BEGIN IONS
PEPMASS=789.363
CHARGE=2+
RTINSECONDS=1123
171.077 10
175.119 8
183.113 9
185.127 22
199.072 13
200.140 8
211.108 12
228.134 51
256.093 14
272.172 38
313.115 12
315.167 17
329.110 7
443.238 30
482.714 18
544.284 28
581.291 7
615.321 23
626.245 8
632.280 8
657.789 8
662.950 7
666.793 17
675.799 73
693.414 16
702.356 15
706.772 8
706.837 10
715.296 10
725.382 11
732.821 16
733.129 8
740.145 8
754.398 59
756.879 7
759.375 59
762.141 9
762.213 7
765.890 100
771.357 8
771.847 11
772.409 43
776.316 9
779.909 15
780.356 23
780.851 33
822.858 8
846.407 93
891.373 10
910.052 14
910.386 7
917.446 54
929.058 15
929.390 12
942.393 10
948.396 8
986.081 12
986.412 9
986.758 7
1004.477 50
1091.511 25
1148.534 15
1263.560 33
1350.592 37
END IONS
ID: LNSN[+0.9840]GSSASGSATGNPR (99%)
Modifications: deamidation on N4
Explained intensity: 57%
Cleavages seen: 15 of 16
Precursor neutral mass: 1576.711 Da
Matched peaks:
846.41	y9
675.80	y15(2+)
759.38	y8
917.45	y10
228.13	b2
1004.48	y11
272.17	y2
1350.59	y15
780.85	precursor-NH3(2+)
1263.56	y14
443.24	y4
544.28	y5
1091.51	y12
615.32	y6
780.36	precursor-H2O(2+)
315.17	b3
666.79	y15-H2O(2+)
732.82	y16(2+)
702.36	y7
1148.53	y13
211.11	b2-NH3
715.30	b8-NH3
632.28	y14(2+)
175.12	y1
200.14	a2

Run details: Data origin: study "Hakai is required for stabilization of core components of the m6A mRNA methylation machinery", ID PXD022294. The sample was obtained from Drosophila melanogaster. Conditions of this sample: strain: S2R+; material: cells; silac mix: Hakai knockdown (heavy) vs lacZ control knockdown (light), forward. The protease used was trypsin. Instrument used: Q Exactive Plus. Fragmentation used: HCD.